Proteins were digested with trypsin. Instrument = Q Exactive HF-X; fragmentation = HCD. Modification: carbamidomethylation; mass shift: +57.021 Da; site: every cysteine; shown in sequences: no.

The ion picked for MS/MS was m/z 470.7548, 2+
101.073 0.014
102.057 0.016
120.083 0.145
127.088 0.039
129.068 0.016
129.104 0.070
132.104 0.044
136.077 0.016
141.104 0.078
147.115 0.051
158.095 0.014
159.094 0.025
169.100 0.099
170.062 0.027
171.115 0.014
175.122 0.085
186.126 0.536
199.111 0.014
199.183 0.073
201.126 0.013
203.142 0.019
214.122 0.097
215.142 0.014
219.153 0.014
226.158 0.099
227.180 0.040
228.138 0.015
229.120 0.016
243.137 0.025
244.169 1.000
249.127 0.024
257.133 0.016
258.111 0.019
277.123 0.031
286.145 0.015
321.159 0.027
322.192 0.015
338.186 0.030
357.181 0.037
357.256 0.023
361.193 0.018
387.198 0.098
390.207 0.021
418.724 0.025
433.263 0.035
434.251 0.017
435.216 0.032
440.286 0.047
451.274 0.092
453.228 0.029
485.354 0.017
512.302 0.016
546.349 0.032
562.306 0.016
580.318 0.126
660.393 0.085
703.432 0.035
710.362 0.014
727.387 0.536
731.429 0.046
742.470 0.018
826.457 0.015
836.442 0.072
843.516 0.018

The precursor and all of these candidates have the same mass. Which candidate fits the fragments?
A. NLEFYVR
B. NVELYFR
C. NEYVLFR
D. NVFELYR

Selected: D, NVFELYR. How many b and y ions does each candidate match? 4 for A, 5 for B, 3 for C and 8 for D.

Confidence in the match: very strong
Ion assignments: y1+ = 175.122, y2+ = 338.186, y3+ = 451.274, y4+ = 580.318, y5+ = 727.387, y6+ = 826.457, b2+ = 214.122, b3+ = 361.193, y1-NH3+ = 158.095, y2-NH3+ = 321.159, y3-H2O+ = 433.263, y3-NH3+ = 434.251, y4-H2O+ = 562.306, y5-NH3+ = 710.362, a2+ = 186.126, internal-FEL = 390.207, E immonium = 102.057, F immonium = 120.083, Y immonium = 136.077